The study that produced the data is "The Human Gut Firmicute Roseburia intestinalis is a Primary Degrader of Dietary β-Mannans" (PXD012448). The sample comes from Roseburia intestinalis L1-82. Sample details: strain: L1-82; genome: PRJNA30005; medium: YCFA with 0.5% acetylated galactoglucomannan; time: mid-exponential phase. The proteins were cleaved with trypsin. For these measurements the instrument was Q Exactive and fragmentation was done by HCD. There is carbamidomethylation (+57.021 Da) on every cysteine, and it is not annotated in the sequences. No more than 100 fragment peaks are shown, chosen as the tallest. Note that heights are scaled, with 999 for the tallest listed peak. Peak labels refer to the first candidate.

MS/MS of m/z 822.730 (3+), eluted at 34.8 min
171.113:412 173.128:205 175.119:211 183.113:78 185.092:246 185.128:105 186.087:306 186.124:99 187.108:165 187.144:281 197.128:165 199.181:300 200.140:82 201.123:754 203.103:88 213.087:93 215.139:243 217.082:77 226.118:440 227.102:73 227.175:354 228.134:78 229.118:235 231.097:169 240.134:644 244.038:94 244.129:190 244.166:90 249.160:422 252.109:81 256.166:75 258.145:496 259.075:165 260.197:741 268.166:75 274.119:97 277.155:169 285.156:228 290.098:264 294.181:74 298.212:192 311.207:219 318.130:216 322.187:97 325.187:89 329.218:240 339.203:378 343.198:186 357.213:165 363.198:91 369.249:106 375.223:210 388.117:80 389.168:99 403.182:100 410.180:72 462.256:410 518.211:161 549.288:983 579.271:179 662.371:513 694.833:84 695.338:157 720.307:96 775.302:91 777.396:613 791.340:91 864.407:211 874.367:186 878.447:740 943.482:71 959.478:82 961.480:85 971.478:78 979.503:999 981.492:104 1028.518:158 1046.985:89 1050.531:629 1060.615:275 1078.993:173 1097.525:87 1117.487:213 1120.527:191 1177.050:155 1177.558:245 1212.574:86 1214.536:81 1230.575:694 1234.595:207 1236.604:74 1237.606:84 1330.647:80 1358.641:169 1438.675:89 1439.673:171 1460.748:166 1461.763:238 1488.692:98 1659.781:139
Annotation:
ion	m/z
b2	171.113
internal VT-CO	173.128
internal VT-H2O	183.113
internal TT-H2O	185.092
internal SV	187.108
internal VT	201.123
internal TT	203.103
internal TD	217.082
internal GSV-H2O	226.118
internal DI	229.118
b3-H2O	240.134
internal GSV	244.129
internal NH	252.109
b3	258.145
y2	260.197
internal SSD	290.098
internal TTD	318.130
a4	329.218
b4-H2O	339.203
internal GSVV	343.198
b4	357.213
y3	375.223
internal ATTD	389.168
internal DISS	403.182
internal TNHG	410.180
y4	462.256
y5	549.288
y6	662.371
y7	777.396
y8	878.447
y9-H2O	961.480
y9	979.503
b10	1028.518
y19-NH3++	1046.985
y10	1050.531
y22++	1177.050
y22++ 13C	1177.558
b12-H2O	1212.574
b12	1230.575
y11	1236.604
y11 13C	1237.606
y13	1438.675
Assignment: LGSVVTNHGYSDWATTDISSDIK, 99%
Monoisotopic mass: 2465.1710 Da; Intensity explained: 60%; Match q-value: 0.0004; Organism: Roseburia intestinalis; Observed mass: 2465.168 Da